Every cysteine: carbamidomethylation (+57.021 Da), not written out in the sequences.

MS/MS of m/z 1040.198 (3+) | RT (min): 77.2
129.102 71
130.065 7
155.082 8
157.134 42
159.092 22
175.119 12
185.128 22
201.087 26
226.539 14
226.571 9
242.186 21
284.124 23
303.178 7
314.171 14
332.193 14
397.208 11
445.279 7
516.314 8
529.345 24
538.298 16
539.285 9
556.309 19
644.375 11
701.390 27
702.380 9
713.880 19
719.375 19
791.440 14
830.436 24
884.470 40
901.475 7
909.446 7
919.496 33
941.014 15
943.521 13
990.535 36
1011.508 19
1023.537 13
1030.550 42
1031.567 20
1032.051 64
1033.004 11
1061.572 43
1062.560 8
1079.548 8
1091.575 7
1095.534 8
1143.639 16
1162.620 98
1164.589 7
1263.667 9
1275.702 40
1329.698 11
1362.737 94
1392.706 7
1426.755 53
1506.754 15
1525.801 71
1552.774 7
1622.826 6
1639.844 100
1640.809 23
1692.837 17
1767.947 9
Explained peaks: 332.193 y3 +GQK, 445.279 y4 +L, 516.314 y5 +A, 644.375 y6 +Q, 701.390 y7 +G, 830.436 y8 +E, 943.521 y9 +I, 1030.550 y10 +S, 1143.639 y11 +I, 1329.698 y13 +GE, 1426.755 y14 +P, 713.880 y14^2, 185.128 b2 +AI, 314.171 b3 +E, 1164.589 b12, 1263.667 b13 +V, 1392.706 b14 +E, 1506.754 b15 +N, 1692.837 b16 +W, 129.102 y1-H2O, 157.134 a2, 284.124 int(PGE), 397.208 int(PGEI), 159.092 imm W
What it could be:
- AIEGGAVTQTHVVENWPGEISIEGQALGQK (50%)
- ALEGGAVTQTHVVENWPGEISIEGQALGQK (50%)
Mass alone cannot separate the I and L versions.

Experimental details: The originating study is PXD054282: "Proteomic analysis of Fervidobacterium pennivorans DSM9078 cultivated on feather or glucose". The sample derives from Fervidobacterium pennivorans DSM 9078. Sample details: strain: DSM 9078; genome: CP003260. The protease used was trypsin. Spectrometer: Orbitrap Exploris 480.